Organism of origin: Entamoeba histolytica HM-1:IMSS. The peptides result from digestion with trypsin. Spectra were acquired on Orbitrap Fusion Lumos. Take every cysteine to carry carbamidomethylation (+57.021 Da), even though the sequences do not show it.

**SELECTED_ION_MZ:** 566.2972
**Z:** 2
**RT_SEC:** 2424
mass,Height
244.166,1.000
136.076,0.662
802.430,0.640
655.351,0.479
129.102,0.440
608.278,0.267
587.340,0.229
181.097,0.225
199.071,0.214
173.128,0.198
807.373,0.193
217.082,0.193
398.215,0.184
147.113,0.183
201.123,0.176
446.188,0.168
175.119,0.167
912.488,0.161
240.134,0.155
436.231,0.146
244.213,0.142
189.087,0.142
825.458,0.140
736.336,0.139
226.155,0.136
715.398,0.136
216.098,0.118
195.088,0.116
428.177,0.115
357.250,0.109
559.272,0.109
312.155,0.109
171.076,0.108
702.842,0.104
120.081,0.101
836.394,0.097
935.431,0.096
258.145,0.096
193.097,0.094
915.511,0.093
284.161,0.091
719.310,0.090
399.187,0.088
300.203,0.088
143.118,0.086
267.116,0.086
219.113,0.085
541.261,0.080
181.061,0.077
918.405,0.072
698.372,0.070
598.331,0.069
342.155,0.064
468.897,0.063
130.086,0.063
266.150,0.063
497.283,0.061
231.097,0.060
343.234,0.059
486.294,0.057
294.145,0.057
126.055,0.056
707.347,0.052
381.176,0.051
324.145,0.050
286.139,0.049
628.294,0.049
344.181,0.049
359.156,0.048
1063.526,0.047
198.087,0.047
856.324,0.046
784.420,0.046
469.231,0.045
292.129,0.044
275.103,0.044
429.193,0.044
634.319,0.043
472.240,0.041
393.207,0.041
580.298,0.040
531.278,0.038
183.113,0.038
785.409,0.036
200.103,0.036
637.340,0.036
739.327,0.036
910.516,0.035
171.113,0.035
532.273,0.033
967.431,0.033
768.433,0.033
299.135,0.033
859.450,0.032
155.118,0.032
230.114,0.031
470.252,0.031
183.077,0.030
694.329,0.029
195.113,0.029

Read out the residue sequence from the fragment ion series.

The precursor has m/z 566.2972 and charge 2+, which gives a neutral mass of 1130.580 Da.

y-ion ladder, read starting at the C-terminus, from H2O plus a proton (19.018):
y1 147.113: +128.095 = K
y2 244.166: +97.053 = P
y3 357.250: +113.084 = L/I
y4 486.294: +129.044 = E
y5 587.340: +101.046 = T
y6 715.398: +128.058 = Q
y7 802.430: +87.032 = S
y8 915.511: +113.081 = L/I
Remaining mass between the last y ion and MH+: 216.08 = a mass that would fit D + T, or E + S

Sequence with mass gaps: [gap 216.08]LSQTELPK. I and L are not distinguished.

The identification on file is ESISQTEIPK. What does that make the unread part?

ES weighs 216.075, for the gap of 216.08.
The whole peptide comes to 1130.582 Da, against 1130.580 measured.

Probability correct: 0.99
Peak labels:
147.113  y1
244.166  y2
357.250  y3
486.294  y4
587.340  y5
715.398  y6
802.430  y7
915.511  y8
217.082  b2
129.102  y1-H2O
130.086  y1-NH3
226.155  y2-H2O
698.372  y6-NH3
784.420  y7-H2O
785.409  y7-NH3
393.207  y7-NH3++
199.071  b2-H2O
312.155  b3-H2O
399.187  b4-H2O
628.294  b6-H2O
189.087  a2
344.181  internal TEI
359.156  internal QTE
446.188  internal SQTE
472.240  internal QTEI